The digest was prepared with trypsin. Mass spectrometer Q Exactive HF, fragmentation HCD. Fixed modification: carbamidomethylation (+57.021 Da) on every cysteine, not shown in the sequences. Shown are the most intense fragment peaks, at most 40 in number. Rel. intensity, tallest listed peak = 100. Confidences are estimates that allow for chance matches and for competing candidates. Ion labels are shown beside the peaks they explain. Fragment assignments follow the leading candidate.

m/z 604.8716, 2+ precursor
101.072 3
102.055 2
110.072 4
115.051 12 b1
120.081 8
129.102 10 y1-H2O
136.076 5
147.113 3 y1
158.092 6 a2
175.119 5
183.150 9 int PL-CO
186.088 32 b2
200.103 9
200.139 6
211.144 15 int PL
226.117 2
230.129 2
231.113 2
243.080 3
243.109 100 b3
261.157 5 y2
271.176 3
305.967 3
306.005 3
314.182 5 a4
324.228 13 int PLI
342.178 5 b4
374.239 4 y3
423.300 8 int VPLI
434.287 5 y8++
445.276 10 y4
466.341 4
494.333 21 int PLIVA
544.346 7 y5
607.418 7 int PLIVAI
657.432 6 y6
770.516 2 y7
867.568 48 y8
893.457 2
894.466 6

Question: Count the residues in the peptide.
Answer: Its length is 12 residues.

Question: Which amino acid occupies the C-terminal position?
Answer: Lysine, i.e. K.

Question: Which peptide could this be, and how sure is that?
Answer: [Carbamyl]-AAGVPLIVAINK - probable

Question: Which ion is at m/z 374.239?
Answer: The signal at m/z 374.239 corresponds to y3, namely the last 3 residues (INK), charge 1+.

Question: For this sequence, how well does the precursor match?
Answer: Expected m/z 604.8717; deviation -0.2 ppm.